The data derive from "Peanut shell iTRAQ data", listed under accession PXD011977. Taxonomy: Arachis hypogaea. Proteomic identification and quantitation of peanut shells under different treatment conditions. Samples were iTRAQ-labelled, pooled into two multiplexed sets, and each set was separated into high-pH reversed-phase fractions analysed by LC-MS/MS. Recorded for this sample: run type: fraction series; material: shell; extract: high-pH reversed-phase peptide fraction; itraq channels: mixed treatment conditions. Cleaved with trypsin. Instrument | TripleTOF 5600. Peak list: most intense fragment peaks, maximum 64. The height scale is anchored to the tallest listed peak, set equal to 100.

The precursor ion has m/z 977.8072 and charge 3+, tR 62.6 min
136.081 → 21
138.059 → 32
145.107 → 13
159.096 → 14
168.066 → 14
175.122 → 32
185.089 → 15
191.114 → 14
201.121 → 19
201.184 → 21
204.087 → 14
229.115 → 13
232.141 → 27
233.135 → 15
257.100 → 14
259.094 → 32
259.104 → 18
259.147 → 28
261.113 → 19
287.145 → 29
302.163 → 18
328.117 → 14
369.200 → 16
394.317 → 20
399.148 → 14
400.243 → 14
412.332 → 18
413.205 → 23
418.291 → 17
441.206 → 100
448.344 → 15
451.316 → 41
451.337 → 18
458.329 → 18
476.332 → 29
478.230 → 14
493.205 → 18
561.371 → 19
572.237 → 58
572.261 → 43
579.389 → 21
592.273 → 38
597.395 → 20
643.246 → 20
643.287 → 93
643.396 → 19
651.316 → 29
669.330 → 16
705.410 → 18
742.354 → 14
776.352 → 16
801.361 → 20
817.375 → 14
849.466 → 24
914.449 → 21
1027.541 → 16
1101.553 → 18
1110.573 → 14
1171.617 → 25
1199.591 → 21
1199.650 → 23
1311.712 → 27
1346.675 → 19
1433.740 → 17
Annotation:
  175.122 y1 +R
  232.141 y2 +G
  592.273 y6
  801.361 b7
  914.449 b8 +I
  1027.541 b9 +L
  1199.650 b11 +TA
  1346.675 b12 +F
  1433.740 b13 +S
  399.148 b4-18
  669.330 b6-17
  1110.573 b10-18
Suggested sequence: (+42.01)-ASTDIRDILTAFSPSLDYFAISTGDGR - 90%
Chemical formula: C129H199N33O45
Calculated monoisotopic mass: 2930.4298 Da
Intensity explained: 17%
Precursor neutral mass: 2930.400 Da